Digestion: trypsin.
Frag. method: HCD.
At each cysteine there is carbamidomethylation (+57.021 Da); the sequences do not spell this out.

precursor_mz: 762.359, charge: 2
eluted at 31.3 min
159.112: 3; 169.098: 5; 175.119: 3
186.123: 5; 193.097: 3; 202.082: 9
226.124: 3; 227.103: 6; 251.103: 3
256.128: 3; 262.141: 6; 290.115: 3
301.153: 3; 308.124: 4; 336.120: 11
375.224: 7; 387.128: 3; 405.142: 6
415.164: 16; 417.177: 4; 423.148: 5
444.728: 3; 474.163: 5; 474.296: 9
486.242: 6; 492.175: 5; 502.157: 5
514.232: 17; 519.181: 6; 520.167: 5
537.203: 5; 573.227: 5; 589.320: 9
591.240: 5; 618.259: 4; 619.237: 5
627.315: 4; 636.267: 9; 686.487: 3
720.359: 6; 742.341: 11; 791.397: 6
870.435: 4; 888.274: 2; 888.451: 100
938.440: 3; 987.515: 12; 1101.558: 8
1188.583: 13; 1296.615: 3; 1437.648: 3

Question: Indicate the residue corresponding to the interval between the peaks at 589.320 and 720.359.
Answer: Here the gap is 131.039, a match for methionine (M) with its residue mass of 131.040.

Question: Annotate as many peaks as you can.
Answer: {"169.098": "int PA", "202.082": "int SN", "251.103": "int YS", "262.141": "y2", "301.153": "int SNV", "308.124": "a3", "336.120": "b3", "375.224": "y3", "405.142": "b4-H2O", "415.164": "int PAMD", "423.148": "b4", "444.728": "y8^2+", "474.296": "y4", "514.232": "int PAMDV", "519.181": "b5-H2O", "520.167": "b5-NH3", "537.203": "b5", "589.320": "y5", "618.259": "b6-H2O", "619.237": "b6-NH3", "627.315": "int PAMDVL", "636.267": "b6", "720.359": "y6", "791.397": "y7", "870.435": "y8-H2O", "888.451": "y8", "987.515": "y9", "1101.558": "y10", "1188.583": "y11"}

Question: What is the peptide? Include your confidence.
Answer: DGYSNVPAMDVLDK, 99%

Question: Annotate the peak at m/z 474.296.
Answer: The peak at m/z 474.296 is assigned to y4, which represents the last 4 residues (VLDK), charge 1+.

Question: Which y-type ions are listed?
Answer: y2, y3, y4, y5, y6, y7, y8, y9, y10 and y11.

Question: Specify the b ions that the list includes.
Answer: b3, b4, b5 and b6.